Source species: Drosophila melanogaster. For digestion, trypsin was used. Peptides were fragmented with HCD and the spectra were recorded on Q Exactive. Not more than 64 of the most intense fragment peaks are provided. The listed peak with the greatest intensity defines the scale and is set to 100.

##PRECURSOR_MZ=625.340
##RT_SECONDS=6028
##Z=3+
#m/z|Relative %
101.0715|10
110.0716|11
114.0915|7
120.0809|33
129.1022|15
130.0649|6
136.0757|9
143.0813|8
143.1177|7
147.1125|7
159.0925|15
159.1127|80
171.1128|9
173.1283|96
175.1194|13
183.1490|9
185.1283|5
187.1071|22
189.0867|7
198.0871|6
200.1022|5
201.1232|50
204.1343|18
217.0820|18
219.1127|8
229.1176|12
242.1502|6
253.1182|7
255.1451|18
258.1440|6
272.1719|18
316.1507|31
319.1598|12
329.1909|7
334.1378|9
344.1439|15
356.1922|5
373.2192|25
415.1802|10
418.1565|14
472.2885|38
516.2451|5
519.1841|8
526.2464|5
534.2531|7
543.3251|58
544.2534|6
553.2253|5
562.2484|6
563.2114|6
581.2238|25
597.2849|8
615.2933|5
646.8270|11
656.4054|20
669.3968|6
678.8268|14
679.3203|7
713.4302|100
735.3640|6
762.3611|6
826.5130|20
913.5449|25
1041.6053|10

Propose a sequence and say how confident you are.
SLDLDAFAQSLGLAVTPR
ID confidence: near certain, 99%

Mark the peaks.
Imm-Q	101.0715
Imm-F	120.0809
int. LG-CO	143.1177
int. LG	171.1128
a2	173.1283
y1	175.1194
int. LA	185.1283
int. AQ	200.1022
b2	201.1232
int. AF	219.1127
int. LD	229.1176
int. GLA	242.1502
y2-NH3	255.1451
int. SLG	258.1440
y2	272.1719
b3	316.1507
int. DAF	334.1378
int. DLD	344.1439
y3-NH3	356.1922
y3	373.2192
int. DLDA	415.1802
y4	472.2885
b5-H2O	526.2464
y5	543.3251
b6-H2O	597.2849
b6	615.2933
y6	656.4054
y7	713.4302
b7	762.3611
y8	826.5130
y9	913.5449
y10	1041.6053